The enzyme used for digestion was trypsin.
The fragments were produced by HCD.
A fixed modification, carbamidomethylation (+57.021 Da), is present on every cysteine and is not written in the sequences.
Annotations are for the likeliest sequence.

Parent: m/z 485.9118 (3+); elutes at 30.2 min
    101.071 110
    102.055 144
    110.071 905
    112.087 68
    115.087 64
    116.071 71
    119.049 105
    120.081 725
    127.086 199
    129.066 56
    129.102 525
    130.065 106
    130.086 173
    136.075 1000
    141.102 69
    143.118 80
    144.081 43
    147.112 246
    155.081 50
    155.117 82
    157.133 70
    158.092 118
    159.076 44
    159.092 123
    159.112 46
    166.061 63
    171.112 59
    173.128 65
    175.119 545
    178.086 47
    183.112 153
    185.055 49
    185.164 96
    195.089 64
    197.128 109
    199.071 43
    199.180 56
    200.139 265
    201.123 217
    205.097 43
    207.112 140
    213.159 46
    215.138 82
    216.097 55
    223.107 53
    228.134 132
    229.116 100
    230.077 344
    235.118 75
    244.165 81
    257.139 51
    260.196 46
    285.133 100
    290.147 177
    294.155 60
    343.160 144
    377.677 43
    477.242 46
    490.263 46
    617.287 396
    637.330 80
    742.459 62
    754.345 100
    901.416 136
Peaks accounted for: y1 175.119, y2 290.147, y5 617.287, y6 754.345, y6(2+) 377.677, y7 901.416, b2 229.116, b3 343.160, y1-17 158.092, a2 201.123, immonium E 102.055, immonium H 110.071, immonium R-17 112.087, immonium F 120.081
Peptide: IDNLVFHPTEDR (prob. 0.99)
Mods: none | Calculated mass: 1454.7154 Da | Bonds covered: 7 of 11 | Neutral mass: 1454.714 Da | Residues whose order the peaks leave open: I1-D2, L4-V5, P8-E10